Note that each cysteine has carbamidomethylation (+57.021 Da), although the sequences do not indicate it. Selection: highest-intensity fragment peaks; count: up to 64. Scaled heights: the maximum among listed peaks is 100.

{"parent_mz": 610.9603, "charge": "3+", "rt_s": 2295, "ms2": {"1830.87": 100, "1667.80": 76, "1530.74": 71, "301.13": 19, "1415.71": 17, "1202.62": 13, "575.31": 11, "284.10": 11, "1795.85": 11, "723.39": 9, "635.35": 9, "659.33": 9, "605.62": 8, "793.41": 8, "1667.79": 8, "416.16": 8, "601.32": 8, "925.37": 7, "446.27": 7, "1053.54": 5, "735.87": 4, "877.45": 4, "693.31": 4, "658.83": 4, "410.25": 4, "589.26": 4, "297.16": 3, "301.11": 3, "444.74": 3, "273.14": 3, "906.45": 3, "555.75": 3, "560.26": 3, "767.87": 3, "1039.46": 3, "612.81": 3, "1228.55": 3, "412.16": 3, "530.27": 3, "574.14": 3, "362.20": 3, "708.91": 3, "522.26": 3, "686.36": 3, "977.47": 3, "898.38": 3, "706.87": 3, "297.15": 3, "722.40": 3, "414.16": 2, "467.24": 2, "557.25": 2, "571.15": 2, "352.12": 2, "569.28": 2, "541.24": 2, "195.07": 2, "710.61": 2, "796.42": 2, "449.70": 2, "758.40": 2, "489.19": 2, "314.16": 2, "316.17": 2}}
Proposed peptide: YHDVDSSVLAFEIASR with a sodium ion in place of a proton (+21.982 Da) (unlocalised)
Est. probability: 90%
From protein: Elongation factor G (fusA, B8H414) | Neutral mass: 1829.859 Da
Explained peaks: a_2+ = 273.14 | b_2+ = 301.13 | b_3+ = 416.16 | y_4+ = 446.27 | y_5+ = 575.31 | y_12++ = 658.83 | b_12++ = 693.31 | y_6+ = 722.40 | y_7+ = 793.41 | b_8+ = 925.37 | y_13+ = 1415.71 | y_14+ = 1530.74 | y_15+ = 1667.80 | parent+ = 1830.87

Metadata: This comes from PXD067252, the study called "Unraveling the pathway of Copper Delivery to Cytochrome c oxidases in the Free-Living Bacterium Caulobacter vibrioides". The sample was prepared from Caulobacter vibrioides NA1000. Conditions of this sample: strain: NA1000; material: whole cells. The protease here was trypsin. The spectra were recorded on timsTOF Pro.